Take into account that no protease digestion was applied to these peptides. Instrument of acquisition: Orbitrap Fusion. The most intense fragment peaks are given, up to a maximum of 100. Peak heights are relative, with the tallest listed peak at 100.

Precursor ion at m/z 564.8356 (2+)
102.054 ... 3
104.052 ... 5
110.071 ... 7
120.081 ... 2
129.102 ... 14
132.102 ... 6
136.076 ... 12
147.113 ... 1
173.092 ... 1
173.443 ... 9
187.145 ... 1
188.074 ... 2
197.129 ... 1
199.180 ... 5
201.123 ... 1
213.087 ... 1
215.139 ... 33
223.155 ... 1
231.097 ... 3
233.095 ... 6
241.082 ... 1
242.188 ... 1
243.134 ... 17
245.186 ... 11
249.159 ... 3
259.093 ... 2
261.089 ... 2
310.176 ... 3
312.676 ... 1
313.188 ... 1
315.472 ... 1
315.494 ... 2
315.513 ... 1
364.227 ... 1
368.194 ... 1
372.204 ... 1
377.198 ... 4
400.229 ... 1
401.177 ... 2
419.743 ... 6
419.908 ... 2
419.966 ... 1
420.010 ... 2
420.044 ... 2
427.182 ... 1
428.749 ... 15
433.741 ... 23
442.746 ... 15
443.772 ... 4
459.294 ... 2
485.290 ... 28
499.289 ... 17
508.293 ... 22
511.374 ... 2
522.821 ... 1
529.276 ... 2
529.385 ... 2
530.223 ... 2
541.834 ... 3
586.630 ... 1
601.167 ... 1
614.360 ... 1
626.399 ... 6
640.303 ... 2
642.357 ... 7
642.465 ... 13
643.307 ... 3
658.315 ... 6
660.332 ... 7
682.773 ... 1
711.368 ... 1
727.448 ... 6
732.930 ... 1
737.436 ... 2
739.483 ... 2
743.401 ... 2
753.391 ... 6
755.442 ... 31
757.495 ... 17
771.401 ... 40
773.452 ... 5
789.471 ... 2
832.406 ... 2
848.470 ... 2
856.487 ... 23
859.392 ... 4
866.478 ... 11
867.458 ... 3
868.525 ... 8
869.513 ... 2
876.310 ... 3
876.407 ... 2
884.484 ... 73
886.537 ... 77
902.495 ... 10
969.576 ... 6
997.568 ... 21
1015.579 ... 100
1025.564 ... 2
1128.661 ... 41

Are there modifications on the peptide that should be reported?
No, none to report.

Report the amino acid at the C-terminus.
Leucine or isoleucine, i.e. L/I.

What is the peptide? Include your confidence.
IEEDRKLLI
Confidence: 99%
Next best: none

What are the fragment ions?
| m/z | ion |
|---|---|
| 102.05 | immonium E |
| 132.10 | y_1 |
| 215.14 | a_2 |
| 231.10 | EE-CO internal |
| 241.08 | EE-H2O internal |
| 242.19 | KL internal |
| 243.13 | b_2 |
| 245.19 | y_2 |
| 259.09 | EE internal |
| 377.20 | b_6-H2O(2+) |
| 400.23 | DRK internal |
| 401.18 | EDR internal |
| 433.74 | b_7-H2O(2+) |
| 442.75 | b_7(2+) |
| 443.77 | y_7(2+) |
| 499.29 | b_8(2+) |
| 508.29 | y_8(2+) |
| 511.37 | RKLL internal |
| 529.28 | EDRK internal |
| 530.22 | EEDR internal |
| 642.47 | y_5 |
| 643.31 | b_5 |
| 739.48 | y_6-H2O |
| 743.40 | a_6 |
| 753.39 | b_6-H2O |
| 757.50 | y_6 |
| 771.40 | b_6 |
| 856.49 | a_7 |
| 866.48 | b_7-H2O |
| 867.46 | b_7-NH3 |
| 868.53 | y_7-H2O |
| 869.51 | y_7-NH3 |
| 884.48 | b_7 |
| 886.54 | y_7 |
| 969.58 | a_8 |
| 997.57 | b_8 |
| 1015.58 | y_8 |
| 1128.66 | p |

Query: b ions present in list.
b2, b5, b6, b7 and b8.